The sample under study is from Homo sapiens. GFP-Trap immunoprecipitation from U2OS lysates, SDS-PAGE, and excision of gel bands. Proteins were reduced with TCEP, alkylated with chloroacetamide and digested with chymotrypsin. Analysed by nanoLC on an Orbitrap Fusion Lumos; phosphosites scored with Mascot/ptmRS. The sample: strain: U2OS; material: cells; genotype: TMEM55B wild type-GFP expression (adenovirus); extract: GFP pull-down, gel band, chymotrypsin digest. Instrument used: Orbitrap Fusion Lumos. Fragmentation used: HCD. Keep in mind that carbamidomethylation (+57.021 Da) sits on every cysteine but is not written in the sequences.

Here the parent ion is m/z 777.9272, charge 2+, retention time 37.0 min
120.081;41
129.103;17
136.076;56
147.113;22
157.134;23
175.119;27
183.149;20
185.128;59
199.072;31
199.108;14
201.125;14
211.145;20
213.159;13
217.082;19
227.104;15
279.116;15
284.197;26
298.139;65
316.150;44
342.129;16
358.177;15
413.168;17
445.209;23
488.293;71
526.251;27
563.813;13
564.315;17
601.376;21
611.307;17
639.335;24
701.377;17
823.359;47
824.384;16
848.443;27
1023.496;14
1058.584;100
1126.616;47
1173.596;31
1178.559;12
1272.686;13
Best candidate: ESVLPEDAILPLMK
Conf.: 0.90
Modified residues: none
Monoisotopic mass: 1553.8375 Da
Precursor error: +1.5 ppm
Intensity explained: 40%
Bond coverage: 6 of 13
Observed mass: 1553.840 Da
Peaks accounted for:
120.081;41 unassigned
129.103;17 y1-H2O
136.076;56 unassigned
147.113;22 y1
157.134;23 unassigned
175.119;27 unassigned
183.149;20 unassigned
185.128;59 unassigned
199.072;31 b2-H2O
199.108;14 unassigned
201.125;14 unassigned
211.145;20 unassigned
213.159;13 unassigned
217.082;19 b2
227.104;15 unassigned
279.116;15 unassigned
284.197;26 unassigned
298.139;65 b3-H2O
316.150;44 b3
342.129;16 int(PED)
358.177;15 unassigned
413.168;17 int(PEDA)
445.209;23 unassigned
488.293;71 y4
526.251;27 int(PEDAI)
563.813;13 y10++
564.315;17 y10++ isotope
601.376;21 y5
611.307;17 unassigned
639.335;24 int(PEDAIL)
701.377;17 unassigned
823.359;47 unassigned
824.384;16 unassigned
848.443;27 unassigned
1023.496;14 unassigned
1058.584;100 unassigned
1126.616;47 y10
1173.596;31 unassigned
1178.559;12 unassigned
1272.686;13 unassigned